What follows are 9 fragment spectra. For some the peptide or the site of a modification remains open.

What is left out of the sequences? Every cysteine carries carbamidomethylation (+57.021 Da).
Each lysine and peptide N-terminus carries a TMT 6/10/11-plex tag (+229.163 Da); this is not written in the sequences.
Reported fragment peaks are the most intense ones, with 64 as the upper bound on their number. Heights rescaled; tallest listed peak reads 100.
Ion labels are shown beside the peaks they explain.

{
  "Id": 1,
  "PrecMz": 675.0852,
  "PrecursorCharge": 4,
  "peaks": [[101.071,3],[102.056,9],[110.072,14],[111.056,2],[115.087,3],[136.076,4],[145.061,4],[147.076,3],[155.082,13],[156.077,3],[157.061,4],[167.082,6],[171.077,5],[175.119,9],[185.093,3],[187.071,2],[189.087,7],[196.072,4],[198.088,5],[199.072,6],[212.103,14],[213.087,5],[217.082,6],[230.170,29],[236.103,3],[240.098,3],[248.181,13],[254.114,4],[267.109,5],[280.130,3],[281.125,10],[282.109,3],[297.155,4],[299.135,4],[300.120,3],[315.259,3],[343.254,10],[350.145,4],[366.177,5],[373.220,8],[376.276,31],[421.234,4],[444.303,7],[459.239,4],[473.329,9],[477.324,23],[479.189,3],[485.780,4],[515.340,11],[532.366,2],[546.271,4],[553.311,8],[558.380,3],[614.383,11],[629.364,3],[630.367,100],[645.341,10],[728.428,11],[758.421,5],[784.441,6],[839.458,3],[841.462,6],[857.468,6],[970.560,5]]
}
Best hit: no confident match

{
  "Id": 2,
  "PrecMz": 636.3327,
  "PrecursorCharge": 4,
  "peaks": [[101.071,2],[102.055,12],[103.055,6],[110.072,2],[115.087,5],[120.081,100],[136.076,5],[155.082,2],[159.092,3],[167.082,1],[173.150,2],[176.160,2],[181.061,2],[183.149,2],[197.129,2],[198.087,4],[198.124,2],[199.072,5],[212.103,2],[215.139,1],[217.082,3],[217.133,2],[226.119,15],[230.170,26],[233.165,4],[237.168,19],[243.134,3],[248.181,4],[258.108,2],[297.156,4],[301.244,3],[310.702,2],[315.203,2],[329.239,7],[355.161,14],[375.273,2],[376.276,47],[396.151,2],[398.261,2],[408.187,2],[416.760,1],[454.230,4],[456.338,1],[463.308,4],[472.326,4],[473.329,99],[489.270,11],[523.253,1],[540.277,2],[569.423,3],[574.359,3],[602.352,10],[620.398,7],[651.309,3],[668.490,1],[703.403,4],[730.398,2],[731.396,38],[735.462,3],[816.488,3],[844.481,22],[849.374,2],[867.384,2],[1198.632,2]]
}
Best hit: unassigned

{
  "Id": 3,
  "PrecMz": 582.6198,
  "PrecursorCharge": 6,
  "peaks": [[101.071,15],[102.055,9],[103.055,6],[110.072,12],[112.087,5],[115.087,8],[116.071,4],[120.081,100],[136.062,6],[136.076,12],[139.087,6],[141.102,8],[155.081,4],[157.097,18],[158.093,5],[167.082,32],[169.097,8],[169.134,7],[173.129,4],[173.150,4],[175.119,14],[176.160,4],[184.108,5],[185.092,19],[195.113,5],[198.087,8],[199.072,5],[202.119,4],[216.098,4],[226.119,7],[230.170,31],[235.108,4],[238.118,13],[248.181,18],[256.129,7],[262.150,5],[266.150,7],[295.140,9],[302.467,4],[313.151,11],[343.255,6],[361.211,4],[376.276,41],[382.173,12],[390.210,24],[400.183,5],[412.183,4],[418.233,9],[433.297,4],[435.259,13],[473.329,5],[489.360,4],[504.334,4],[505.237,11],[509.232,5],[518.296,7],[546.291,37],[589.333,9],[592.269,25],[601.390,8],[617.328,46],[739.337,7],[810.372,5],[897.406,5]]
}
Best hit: no peptide assigned

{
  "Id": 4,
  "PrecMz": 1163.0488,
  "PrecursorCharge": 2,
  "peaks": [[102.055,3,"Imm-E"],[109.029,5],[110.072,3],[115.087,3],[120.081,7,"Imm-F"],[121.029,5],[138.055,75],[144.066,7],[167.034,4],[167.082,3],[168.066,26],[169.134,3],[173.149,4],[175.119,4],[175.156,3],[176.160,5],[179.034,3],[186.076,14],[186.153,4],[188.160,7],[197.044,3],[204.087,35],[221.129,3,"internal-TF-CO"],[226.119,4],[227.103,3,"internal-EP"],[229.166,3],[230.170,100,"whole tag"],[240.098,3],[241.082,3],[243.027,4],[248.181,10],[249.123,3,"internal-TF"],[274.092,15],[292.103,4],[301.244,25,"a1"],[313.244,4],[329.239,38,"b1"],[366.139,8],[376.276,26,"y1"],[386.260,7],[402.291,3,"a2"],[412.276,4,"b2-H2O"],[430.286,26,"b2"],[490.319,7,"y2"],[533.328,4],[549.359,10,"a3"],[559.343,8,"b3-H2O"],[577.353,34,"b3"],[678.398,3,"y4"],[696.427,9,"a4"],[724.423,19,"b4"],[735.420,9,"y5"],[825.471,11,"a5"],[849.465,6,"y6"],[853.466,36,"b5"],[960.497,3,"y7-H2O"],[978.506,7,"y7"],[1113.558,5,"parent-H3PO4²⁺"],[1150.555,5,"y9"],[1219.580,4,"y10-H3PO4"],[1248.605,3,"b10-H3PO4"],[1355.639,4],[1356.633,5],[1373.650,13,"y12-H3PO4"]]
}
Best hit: VTFFEPGS[Phospho]GDENGTSNK selected as M+1 [0.99]
Monoisotopic mass: 2323.0775 Da
Cleavages seen: 12 of 16
Protein match: Double-stranded RNA-binding protein Staufen homolog 1 (STAU1, O95793)
Residues: 383-399
Taxon: Homo sapiens

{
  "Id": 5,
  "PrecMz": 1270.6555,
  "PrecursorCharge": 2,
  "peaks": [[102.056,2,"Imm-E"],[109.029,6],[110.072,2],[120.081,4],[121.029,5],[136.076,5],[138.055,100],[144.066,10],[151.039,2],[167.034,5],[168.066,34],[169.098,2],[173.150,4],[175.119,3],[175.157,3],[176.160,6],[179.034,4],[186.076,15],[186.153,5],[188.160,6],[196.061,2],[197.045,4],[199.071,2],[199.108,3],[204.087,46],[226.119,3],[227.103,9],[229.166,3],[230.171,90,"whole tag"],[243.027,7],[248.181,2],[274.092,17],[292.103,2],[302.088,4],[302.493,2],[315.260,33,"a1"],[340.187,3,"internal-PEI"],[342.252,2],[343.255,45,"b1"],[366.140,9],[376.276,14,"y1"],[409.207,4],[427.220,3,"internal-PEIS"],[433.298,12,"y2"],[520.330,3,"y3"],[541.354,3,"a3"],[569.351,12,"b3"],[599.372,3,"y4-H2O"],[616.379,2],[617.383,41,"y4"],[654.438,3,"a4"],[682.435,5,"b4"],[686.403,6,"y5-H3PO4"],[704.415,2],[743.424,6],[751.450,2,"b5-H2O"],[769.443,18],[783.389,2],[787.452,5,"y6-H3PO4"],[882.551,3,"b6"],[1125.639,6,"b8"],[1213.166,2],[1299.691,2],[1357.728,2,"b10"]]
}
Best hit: IPEISIQDMTAQVTS[Phospho]PSGK [0.75]; or IPEISIQDMTAQVT[Phospho]SPSGK [0.25]
These differ only in where the modification sits.
Protein match: Filamin-A (FLNA, P21333)
Residues: 2166-2184
Taxon: Homo sapiens

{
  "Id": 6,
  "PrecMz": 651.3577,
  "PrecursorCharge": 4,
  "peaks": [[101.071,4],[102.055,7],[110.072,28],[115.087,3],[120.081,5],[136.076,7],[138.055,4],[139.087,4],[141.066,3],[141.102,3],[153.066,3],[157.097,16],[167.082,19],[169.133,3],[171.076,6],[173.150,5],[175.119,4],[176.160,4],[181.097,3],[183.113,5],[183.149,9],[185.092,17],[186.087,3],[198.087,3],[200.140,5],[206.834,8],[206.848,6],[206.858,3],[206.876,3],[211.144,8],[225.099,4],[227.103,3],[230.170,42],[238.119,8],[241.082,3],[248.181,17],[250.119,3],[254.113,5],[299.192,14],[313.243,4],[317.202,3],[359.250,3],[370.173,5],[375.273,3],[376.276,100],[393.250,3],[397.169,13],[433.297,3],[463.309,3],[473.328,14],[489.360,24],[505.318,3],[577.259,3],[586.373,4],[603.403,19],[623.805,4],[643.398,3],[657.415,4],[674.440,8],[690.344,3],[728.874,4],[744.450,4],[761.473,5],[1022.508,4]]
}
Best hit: unknown

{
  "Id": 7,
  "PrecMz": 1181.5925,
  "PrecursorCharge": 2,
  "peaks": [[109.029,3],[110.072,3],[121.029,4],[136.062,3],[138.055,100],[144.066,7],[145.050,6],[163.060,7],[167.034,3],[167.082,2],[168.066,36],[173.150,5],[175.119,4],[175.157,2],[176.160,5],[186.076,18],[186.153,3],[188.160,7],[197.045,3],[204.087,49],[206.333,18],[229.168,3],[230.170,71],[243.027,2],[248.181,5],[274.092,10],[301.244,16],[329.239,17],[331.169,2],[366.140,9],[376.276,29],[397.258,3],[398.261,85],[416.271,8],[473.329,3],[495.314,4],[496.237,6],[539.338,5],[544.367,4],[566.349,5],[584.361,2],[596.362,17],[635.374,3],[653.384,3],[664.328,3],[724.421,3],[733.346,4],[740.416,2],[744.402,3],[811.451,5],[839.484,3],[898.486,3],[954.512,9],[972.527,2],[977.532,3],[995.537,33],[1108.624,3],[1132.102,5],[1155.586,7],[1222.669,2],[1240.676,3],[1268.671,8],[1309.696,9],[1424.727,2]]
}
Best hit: none found

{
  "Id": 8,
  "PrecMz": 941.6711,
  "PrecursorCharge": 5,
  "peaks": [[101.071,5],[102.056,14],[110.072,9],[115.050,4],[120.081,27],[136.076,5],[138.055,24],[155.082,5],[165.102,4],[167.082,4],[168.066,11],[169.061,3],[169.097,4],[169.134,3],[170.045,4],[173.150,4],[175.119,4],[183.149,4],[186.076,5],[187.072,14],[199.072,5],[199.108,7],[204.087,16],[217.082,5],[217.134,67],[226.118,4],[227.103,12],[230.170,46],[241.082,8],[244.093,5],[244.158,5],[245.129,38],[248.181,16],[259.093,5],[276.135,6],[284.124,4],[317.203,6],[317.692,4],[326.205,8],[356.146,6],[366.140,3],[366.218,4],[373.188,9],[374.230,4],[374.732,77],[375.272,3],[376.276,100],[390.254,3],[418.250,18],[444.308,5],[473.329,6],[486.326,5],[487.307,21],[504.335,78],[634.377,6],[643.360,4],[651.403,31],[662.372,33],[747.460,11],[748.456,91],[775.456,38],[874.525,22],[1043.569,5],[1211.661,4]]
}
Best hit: unknown

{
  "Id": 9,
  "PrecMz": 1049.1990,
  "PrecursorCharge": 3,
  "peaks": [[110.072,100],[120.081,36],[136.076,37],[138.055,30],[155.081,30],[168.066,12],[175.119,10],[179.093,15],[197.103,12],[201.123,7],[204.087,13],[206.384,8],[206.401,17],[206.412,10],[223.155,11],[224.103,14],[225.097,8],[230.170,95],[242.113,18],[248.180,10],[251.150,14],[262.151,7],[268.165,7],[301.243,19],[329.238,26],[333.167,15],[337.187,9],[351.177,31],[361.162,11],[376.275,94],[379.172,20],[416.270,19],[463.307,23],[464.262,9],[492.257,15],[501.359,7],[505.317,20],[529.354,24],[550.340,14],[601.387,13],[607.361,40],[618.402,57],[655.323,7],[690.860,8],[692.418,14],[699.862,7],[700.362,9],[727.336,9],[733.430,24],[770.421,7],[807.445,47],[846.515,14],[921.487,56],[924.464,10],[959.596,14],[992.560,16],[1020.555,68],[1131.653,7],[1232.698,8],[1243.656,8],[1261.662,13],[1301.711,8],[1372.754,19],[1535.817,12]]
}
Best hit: unassigned

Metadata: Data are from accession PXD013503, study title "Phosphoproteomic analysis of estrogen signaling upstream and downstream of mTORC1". The analysed material came from Homo sapiens. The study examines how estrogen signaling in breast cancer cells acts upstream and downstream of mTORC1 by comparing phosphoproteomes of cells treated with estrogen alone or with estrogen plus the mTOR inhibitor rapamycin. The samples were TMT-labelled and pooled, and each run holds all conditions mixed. Acquisition instrument: Q Exactive.